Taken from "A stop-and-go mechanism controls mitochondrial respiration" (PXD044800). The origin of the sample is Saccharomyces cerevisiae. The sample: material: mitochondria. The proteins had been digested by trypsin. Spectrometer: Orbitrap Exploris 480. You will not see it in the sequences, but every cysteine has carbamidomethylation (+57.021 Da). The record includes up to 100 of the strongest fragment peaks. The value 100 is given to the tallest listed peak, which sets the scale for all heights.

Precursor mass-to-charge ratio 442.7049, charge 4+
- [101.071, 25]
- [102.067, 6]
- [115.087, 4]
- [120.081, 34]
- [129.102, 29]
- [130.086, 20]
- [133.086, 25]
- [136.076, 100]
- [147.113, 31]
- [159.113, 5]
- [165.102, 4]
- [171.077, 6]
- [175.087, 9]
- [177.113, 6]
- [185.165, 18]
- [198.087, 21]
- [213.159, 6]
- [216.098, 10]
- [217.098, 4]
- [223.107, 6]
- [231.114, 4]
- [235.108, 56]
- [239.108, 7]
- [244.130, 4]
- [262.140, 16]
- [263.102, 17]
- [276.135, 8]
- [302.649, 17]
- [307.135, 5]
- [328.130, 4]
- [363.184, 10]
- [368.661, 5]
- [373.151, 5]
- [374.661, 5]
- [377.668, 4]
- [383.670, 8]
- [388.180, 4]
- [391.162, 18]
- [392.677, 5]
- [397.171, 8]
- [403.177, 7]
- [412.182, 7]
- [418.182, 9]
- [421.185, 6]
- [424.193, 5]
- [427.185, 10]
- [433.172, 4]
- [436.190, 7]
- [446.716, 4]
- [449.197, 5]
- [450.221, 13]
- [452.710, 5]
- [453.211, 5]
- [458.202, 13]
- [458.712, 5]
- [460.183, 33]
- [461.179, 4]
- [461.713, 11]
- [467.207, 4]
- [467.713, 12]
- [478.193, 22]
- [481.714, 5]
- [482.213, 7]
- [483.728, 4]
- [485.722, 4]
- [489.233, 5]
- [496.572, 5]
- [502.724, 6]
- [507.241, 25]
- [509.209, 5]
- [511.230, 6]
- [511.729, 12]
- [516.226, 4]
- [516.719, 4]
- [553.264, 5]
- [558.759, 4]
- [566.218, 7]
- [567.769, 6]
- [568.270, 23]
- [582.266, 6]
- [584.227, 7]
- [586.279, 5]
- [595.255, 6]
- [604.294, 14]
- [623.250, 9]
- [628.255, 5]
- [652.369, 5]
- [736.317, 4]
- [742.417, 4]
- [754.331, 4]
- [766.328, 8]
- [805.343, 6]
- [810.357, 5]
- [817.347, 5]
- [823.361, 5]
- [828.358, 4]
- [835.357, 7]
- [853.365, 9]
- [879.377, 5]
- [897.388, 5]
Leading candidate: unassigned
Measured neutral mass: 1766.790 Da